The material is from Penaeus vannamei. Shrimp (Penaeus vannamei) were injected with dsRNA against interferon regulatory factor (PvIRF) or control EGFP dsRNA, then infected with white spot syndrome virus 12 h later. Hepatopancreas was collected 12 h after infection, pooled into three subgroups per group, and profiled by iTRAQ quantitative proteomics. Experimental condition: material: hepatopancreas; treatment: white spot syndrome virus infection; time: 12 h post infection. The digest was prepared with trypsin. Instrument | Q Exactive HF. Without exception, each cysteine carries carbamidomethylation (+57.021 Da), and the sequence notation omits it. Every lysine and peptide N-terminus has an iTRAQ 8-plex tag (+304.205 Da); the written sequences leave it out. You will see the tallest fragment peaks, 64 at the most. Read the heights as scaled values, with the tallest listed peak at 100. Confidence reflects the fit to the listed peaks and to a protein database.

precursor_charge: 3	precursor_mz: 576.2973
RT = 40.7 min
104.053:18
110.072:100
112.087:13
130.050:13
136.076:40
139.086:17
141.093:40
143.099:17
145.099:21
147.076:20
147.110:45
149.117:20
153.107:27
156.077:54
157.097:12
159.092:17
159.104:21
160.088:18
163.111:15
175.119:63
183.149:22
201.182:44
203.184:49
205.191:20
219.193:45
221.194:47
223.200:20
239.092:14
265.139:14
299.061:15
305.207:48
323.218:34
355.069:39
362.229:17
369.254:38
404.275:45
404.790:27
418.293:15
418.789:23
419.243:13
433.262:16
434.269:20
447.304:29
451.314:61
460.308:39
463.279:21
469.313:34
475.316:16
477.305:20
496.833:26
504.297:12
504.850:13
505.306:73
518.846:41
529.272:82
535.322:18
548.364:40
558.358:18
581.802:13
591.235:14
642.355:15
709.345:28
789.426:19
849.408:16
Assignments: 104.053: imm M; 112.087: imm R-17; 175.119: y1; 265.139: y4^2+; 362.229: b1; 463.279: b2; 529.272: y4; 642.355: y5; 709.345: b4; 789.426: y6; 849.408: b6-18
Call: GTMDASAFIPQER [99%]
Mods: only the fixed ones
Elemental formula: C67[13C]7H119N20[15N]O24S
Calculated monoisotopic mass: 1725.8663 Da
Precursor mass error: +2.2 ppm
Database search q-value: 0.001
Source protein: NadR/Ttd14 AAA domain-containing protein (C7M84_011928, A0A423T055)
Position in protein: 67-79
Taxon: Penaeus vannamei
Order not shown by the fragments: M3-D4, A5-A7, P10-E12